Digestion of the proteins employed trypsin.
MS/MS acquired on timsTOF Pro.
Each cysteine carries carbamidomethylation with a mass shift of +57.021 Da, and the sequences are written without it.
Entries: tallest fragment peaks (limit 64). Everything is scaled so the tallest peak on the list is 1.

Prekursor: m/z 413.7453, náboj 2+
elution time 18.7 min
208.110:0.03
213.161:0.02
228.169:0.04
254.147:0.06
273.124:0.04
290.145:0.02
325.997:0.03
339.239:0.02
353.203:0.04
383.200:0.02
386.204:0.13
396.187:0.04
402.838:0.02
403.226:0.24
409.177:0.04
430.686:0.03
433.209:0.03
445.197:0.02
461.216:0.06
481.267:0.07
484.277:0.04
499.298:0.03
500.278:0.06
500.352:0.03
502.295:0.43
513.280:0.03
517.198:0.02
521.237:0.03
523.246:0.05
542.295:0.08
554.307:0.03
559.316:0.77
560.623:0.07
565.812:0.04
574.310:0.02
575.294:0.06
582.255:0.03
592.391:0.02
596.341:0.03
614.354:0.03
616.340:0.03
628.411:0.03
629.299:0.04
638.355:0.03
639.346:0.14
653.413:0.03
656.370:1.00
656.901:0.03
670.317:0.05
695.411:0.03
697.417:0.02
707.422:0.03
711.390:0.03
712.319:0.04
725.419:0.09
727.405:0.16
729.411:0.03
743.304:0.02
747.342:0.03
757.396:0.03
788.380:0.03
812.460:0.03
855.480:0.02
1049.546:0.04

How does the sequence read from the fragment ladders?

From precursor m/z 413.7453 and charge 2+, the neutral mass comes to 825.476 Da.

Start at 19.018 (water plus a proton) and follow the y series from the C-terminus:
y2 290.145: +271.127 = possibly D + R
y3 403.226: +113.081 = L/I
y4 502.295: +99.069 = V
y5 559.316: +57.021 = G
y6 656.370: +97.054 = P
y7 727.405: +71.035 = A
Last y -> MH+ (whole peptide): 99.08 = V

So far the sequence reads VAPGVL(271.127 Da), with masses in place of the unread parts. L is written for L/I.

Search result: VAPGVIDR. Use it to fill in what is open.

The gap of 271.127 is DR, calculated 271.128.
Peptide mass: 825.471 Da (calculated).

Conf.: secure
Assignments: 656.370 (y6), 559.316 (y5), 502.295 (y4), 403.226 (y3), 727.405 (y7), 639.346 (y6-NH3), 386.204 (y3-NH3), 542.295 (y5-NH3), 254.147 (PGV internal), 638.355 (y6-H2O), 290.145 (y2)